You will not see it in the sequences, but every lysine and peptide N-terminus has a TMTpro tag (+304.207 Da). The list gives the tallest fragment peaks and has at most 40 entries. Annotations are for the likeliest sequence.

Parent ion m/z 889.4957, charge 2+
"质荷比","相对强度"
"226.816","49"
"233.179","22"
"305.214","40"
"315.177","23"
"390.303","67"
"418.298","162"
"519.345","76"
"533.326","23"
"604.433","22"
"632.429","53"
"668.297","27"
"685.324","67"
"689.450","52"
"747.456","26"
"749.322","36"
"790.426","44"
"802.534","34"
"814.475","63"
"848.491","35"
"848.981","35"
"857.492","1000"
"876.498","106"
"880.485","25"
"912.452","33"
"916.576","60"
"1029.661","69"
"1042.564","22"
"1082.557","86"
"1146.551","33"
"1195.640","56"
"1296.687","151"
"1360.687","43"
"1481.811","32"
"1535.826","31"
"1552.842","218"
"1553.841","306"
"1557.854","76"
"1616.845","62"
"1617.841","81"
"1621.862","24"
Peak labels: 305.214 [intact tag], 315.177 [y3-CH4SO], 390.303 [a1], 418.298 [b1], 519.345 [b2], 604.433 [a3], 632.429 [b3], 685.324 [y7-CH4SO], 689.450 [b4], 749.322 [y7], 802.534 [b5], 857.492 [p-CH4SO++], 880.485 [p-H2O++], 912.452 [y9-CH4SO], 916.576 [b6], 1029.661 [b7], 1082.557 [y11-CH4SO], 1146.551 [y11], 1195.640 [y12-CH4SO], 1296.687 [y13-CH4SO], 1360.687 [y13]
Peptide call: ITIGLNLPSGEM(ox)GR 0.99
PTMs: oxidation on M12 | Precursor mass error: +2.2 ppm | Cleavages seen: 7 of 13 | Order taken from the database: P8-R14

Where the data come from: The enzyme used for digestion was trypsin. Mass spectrometer used: Orbitrap Fusion Lumos.